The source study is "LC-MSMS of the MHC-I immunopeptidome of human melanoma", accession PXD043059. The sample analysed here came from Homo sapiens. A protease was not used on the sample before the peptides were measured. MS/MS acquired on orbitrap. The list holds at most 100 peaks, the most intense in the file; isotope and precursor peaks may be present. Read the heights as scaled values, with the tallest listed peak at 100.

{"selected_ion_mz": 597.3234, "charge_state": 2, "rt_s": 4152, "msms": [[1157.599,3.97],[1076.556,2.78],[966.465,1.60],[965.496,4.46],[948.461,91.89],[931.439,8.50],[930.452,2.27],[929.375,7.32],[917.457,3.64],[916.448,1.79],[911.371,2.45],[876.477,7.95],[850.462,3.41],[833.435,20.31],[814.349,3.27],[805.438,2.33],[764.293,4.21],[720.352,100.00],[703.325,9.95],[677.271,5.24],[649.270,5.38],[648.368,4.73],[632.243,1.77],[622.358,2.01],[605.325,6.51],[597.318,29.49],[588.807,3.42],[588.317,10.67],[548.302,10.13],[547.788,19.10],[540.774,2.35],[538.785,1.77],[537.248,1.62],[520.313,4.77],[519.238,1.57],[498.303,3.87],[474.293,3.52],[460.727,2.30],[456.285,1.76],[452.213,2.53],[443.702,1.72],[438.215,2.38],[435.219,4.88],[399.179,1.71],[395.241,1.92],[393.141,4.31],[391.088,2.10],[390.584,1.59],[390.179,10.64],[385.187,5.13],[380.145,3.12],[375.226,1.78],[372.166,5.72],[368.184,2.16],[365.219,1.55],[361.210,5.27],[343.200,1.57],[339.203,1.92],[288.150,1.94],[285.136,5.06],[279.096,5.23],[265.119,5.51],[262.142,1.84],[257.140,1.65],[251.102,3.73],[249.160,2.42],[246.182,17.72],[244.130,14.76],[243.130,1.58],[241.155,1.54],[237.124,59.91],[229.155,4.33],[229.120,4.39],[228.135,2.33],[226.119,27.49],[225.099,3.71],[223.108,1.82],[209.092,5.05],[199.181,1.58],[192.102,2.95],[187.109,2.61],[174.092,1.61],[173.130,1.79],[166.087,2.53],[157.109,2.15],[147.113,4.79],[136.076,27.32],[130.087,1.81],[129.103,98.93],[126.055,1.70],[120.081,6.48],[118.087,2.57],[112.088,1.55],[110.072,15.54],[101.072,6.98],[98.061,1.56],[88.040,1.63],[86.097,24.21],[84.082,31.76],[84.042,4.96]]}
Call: RMFIGDLDKV - almost certain, 99%
Mass error: +4.0 ppm
Matched intensity: 46%
Cleavages seen: 8 of 9
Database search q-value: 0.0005
Residues whose order the peaks leave open: R1-M2
Fragment ions:
- 84.082: imm K-NH3
- 86.097: imm L/I
- 88.040: imm D
- 112.088: imm R-NH3
- 118.087: y1
- 120.081: imm F
- 229.155: y2-NH3
- 246.182: y2
- 288.150: b2
- 343.200: y3-H2O
- 361.210: y3
- 435.219: b3
- 456.285: y4-H2O
- 474.293: y4
- 538.785: b9²⁺
- 548.302: b4
- 588.317: p-H2O²⁺
- 588.807: p-NH3²⁺
- 597.318: p²⁺
- 605.325: b5
- 703.325: b6-NH3
- 720.352: b6
- 805.438: a7
- 833.435: b7
- 930.452: b8-H2O
- 931.439: b8-NH3
- 948.461: b8
- 1076.556: b9